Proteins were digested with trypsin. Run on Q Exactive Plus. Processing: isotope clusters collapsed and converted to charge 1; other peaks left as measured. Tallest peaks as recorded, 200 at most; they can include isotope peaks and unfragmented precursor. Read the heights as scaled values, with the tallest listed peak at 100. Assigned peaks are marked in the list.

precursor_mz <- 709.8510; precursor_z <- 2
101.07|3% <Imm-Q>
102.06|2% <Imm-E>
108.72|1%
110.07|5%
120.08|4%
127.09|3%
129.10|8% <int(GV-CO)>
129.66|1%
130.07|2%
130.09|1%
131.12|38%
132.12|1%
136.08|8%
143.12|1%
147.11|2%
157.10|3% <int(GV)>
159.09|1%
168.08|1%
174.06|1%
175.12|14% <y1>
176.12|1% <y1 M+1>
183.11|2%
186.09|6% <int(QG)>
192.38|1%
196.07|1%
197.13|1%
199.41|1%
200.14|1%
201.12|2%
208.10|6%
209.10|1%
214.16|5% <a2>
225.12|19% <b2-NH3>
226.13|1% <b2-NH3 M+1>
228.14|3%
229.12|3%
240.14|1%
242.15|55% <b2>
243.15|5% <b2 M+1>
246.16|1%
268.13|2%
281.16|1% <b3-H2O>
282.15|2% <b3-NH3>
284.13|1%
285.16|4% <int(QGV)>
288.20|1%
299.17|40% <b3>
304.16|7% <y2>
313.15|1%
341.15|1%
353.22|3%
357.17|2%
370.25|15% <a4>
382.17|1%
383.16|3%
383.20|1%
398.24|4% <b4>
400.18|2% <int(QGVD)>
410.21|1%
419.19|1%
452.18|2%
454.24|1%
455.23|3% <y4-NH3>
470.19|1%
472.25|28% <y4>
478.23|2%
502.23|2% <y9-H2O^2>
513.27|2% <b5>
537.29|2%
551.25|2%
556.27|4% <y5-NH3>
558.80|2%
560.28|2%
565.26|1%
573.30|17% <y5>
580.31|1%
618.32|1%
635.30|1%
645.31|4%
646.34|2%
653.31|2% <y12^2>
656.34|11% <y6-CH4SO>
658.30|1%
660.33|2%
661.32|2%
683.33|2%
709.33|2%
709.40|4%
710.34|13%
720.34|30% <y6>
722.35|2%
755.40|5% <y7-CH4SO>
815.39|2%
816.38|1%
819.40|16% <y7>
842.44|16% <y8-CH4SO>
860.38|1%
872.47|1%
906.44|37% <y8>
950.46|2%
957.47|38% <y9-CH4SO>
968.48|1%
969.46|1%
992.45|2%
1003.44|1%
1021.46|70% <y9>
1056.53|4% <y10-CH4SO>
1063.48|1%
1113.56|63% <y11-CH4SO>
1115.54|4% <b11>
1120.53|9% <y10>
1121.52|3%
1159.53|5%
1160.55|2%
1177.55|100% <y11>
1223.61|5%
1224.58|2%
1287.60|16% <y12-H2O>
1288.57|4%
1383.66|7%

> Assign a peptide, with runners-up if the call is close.
- LQGVDSVM[Oxidation]TPAER (0.99)

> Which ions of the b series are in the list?
b2, b3, b4, b5 and b11.

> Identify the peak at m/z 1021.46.
mz=1021.46; ion=y9; description=the last 9 residues (DSVMTPAER), charge 1+

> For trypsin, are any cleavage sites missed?
Count: 0.

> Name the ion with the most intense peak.
The ion y11 gives the peak at m/z 1177.55; it corresponds to the last 11 residues (GVDSVMTPAER), charge 1+.